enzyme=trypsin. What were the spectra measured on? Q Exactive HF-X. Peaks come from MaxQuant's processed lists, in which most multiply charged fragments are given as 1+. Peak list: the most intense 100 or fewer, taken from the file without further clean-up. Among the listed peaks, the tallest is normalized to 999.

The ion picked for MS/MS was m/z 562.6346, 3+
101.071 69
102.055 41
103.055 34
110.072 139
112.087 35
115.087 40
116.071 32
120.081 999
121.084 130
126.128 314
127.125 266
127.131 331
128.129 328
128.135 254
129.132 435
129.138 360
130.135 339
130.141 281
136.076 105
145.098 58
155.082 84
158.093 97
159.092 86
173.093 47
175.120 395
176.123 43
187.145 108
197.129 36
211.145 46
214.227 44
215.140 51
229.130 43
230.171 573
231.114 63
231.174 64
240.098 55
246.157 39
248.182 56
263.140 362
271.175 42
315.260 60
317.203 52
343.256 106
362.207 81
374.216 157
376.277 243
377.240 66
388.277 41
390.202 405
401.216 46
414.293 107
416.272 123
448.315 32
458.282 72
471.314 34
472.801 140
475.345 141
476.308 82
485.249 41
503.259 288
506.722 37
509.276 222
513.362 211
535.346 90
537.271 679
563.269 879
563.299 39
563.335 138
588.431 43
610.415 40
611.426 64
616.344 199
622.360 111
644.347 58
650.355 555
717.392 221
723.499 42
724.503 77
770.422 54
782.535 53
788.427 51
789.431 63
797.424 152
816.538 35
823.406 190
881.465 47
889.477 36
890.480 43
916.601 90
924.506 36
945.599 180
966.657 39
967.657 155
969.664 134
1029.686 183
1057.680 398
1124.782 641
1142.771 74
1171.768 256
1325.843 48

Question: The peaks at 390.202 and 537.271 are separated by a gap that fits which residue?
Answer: A residue mass of 147.068, that of phenylalanine (F), matches the observed gap of 147.069.

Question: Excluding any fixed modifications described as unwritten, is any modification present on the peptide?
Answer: Yes. What should be reported: a TMT 6/10/11-plex tag on the N-terminus and carbamidomethylation on C1.

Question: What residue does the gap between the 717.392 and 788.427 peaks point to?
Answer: The difference is 71.035, which corresponds to alanine (A), residue mass 71.037.

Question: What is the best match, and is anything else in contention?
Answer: [TMT6plex]-C[Carbamidomethyl]FLFTATLEQAR
Match confidence: 0.99

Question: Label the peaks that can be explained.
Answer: 101.071 -> imm(Q), 102.055 -> imm(E), 112.087 -> imm(R-NH3), 120.081 -> imm(F), 121.084 -> imm(F) isotope, 126.128 -> tag reporter, 127.125 -> tag reporter, 127.131 -> tag reporter, 128.129 -> tag reporter, 128.135 -> tag reporter, 129.132 -> tag reporter, 129.138 -> tag reporter, 130.135 -> tag reporter, 130.141 -> tag reporter, 158.093 -> y_1-NH3, 175.120 -> y_1, 176.123 -> y_1 isotope, 229.130 -> y_2-NH3, 230.171 -> whole tag, 231.174 -> whole tag isotope, 246.157 -> y_2, 362.207 -> a_1, 374.216 -> y_3, 390.202 -> b_1, 485.249 -> y_4-H2O, 503.259 -> y_4, 509.276 -> a_2, 537.271 -> b_2, 616.344 -> y_5, 622.360 -> a_3, 650.355 -> b_3, 717.392 -> y_6, 770.422 -> y_7-H2O, 788.427 -> y_7, 797.424 -> b_4, 889.477 -> y_8

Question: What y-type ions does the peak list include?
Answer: y1, y2, y3, y4, y5, y6, y7 and y8.

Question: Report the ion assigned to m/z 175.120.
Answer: Peak m/z 175.120 -> y_1: the last residue (R), charge 1+.

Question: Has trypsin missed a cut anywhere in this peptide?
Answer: Zero.

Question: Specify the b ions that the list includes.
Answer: b1, b2, b3 and b4.